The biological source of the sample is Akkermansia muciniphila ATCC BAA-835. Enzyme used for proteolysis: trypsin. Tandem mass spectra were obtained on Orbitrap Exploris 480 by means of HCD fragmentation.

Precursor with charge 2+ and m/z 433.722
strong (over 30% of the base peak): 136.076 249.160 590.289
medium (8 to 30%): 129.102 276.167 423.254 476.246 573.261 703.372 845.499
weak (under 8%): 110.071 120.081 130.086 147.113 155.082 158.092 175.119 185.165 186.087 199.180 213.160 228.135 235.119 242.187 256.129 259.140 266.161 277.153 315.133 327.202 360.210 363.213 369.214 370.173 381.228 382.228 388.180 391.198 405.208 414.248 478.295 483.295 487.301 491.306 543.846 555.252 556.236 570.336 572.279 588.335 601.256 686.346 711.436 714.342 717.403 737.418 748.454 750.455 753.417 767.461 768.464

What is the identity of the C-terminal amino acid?
R (arginine).

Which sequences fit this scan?
YINAETR
Chance of being right: 0.99

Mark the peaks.
590.289 = y5; 136.076 = Imm-Y; 249.160 = a2; 703.372 = y6; 276.167 = y2; 573.261 = b5-H2O; 476.246 = y4; 175.119 = y1; 277.153 = b2; 405.208 = y3; 158.092 = y1-NH3; 686.346 = y6-NH3; 186.087 = int(NA); 572.279 = y5-H2O; 391.198 = b3; 228.135 = int(IN); 388.180 = y3-NH3

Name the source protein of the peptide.
Ferredoxin (Amuc_1611, B2ULY7), residues 288 to 294.

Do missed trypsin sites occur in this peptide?
None present.

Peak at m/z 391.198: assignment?
At m/z 391.198 the ion is b3, which denotes the first 3 residues (YIN), charge 1+.